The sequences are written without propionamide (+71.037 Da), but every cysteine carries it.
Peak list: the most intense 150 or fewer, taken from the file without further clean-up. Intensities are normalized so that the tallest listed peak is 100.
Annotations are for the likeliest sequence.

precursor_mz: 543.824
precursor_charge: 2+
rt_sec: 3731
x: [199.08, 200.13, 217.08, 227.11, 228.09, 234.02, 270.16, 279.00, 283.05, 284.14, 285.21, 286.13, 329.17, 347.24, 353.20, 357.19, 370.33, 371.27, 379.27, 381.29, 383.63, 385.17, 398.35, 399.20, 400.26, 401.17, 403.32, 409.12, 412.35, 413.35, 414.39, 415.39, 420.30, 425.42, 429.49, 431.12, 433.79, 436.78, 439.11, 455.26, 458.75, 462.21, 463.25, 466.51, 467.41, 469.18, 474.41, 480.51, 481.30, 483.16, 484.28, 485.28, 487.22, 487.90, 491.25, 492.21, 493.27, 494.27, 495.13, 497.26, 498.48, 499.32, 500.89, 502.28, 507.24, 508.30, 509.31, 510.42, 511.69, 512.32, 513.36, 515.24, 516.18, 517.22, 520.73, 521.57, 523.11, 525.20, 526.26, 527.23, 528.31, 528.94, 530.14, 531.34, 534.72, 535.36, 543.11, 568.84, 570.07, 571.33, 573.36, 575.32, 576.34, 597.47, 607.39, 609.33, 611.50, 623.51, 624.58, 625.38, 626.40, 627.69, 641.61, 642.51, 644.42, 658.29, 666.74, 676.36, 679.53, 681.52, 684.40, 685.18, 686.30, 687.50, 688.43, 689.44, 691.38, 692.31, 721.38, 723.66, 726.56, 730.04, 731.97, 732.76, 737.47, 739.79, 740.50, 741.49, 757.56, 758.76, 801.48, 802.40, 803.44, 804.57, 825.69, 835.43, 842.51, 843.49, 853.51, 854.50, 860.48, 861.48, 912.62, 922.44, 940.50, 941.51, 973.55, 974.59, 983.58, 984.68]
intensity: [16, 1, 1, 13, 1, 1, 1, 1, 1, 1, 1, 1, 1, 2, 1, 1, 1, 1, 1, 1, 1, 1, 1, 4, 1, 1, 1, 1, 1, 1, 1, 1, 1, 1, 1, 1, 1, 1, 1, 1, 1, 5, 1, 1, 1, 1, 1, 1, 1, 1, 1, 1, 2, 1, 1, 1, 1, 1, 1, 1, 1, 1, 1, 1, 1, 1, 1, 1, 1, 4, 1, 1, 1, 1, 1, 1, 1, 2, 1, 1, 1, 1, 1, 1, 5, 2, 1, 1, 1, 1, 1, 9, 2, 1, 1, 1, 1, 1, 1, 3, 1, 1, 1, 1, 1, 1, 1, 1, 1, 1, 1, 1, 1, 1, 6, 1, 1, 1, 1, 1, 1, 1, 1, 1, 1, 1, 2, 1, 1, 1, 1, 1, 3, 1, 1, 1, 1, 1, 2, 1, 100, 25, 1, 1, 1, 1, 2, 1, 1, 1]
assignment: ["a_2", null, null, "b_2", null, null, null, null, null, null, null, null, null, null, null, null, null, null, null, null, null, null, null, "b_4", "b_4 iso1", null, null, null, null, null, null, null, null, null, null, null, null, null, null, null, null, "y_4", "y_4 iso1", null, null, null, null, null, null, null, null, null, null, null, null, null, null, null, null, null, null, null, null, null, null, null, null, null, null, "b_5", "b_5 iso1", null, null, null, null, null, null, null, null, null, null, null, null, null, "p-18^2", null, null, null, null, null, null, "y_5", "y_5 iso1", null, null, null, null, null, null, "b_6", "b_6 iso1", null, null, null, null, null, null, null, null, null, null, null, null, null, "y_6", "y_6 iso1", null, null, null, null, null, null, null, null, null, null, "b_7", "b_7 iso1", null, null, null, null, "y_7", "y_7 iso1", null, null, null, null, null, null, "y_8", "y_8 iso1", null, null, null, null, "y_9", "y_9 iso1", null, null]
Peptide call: LIGDILDISK (99%)
PTMs: none
Molecular formula: C49H87N11O16
Calculated mass: 1085.6332 Da
Bond coverage: 7 of 9
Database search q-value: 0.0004
Order taken from the database: I8-K10

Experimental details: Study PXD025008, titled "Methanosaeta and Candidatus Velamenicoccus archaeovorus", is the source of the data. Experimental condition: run type: fraction series; organism: Methanosaeta and Candidatus Velamenicoccus archaeovorus (enrichment culture); material: cells; medium: methanogenic medium with limonene as carbon source; fraction: gel slice 01. Enzymatic digestion was performed using trypsin. How were the spectra acquired? On LTQ Orbitrap Velos, using CID. Fragment tolerance: 0.5 m/z.